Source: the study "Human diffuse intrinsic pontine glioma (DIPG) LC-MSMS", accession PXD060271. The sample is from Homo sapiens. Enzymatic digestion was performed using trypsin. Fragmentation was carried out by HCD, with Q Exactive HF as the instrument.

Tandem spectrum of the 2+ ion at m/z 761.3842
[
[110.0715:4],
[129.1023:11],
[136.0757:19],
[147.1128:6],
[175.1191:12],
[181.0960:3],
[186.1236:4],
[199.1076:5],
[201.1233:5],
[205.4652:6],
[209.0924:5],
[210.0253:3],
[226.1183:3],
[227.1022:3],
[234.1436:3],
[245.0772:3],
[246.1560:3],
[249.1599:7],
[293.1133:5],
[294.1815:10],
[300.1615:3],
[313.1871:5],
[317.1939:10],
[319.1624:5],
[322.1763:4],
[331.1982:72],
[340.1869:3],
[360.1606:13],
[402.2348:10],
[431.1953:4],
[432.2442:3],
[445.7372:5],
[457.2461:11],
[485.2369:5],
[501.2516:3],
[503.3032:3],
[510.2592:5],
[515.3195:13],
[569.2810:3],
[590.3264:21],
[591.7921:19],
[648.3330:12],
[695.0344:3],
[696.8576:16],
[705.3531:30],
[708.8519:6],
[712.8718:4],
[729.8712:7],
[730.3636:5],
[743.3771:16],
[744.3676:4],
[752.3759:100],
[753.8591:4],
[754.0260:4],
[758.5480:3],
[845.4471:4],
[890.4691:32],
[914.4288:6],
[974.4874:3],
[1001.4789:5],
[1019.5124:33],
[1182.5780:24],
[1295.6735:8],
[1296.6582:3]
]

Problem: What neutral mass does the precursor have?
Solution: M = (m/z − 1.00728) × 2 = 1520.754 Da.

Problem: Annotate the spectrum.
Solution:
752.3759: precursor-H2O²⁺
1019.5124: y9
890.4691: y8
705.3531: y7
1182.5780: y10
590.3264: y6
591.7921: y10²⁺
136.0757: Imm-Y
696.8576: y12²⁺
648.3330: y11²⁺
175.1191: y1
317.1939: y3
914.4288: b7-H2O
209.0924: b2-H2O
485.2369: b4-H2O
199.1076: a2
293.1133: YE internal
445.7372: y8²⁺
510.2592: y9²⁺
322.1763: b3-H2O
246.1560: y2
501.2516: y9-H2O²⁺
227.1022: b2
340.1869: b3

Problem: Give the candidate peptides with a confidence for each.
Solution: EPLYEK[Carbamidomethyl]DSSVAAR (prob. 85%)

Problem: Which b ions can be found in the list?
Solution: b2 and b3.

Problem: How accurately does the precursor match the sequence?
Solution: Using the theoretical m/z of 761.3808, one obtains an error of +4.4 ppm.